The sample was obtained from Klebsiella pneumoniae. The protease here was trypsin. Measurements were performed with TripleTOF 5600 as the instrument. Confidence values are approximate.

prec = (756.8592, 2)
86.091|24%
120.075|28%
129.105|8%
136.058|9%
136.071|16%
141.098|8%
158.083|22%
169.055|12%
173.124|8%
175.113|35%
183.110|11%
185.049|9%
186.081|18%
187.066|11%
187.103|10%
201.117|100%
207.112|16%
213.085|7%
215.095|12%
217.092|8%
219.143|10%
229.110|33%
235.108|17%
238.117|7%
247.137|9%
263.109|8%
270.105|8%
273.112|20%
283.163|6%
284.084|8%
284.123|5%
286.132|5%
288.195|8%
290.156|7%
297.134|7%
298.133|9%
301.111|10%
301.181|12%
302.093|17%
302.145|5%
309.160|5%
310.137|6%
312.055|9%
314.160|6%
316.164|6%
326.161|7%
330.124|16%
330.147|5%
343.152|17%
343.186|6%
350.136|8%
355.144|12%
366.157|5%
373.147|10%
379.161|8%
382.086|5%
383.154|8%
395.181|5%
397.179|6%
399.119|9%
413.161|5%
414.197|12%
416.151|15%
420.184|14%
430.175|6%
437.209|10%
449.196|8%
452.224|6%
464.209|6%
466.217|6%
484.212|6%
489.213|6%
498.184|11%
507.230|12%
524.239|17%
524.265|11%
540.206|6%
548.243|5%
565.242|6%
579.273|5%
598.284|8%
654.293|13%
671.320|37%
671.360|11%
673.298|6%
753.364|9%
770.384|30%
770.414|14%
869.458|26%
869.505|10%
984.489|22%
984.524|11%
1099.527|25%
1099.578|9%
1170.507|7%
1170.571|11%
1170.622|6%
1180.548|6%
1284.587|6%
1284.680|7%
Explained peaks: 437.209 (y3) | 524.239 (y4) | 671.320 (y5) | 770.384 (y6) | 869.458 (y7) | 984.489 (y8) | 1099.527 (y9) | 1284.587 (y11) | 414.197 (b4) | 420.184 (y3-NH3) | 507.230 (y4-NH3) | 654.293 (y5-NH3) | 753.364 (y6-NH3) | 397.179 (b4-NH3) | 350.136 (int(SFD))
Top candidate: DLNADDVVFSFDR
Chance of being right: 99%
PTMs: none
Formula: C66H97N17O24
Calculated mass: 1511.6892 Da
Cleavages seen: 8 of 12
Order not shown by the fragments: D1-L2, N3-A4, F11-R13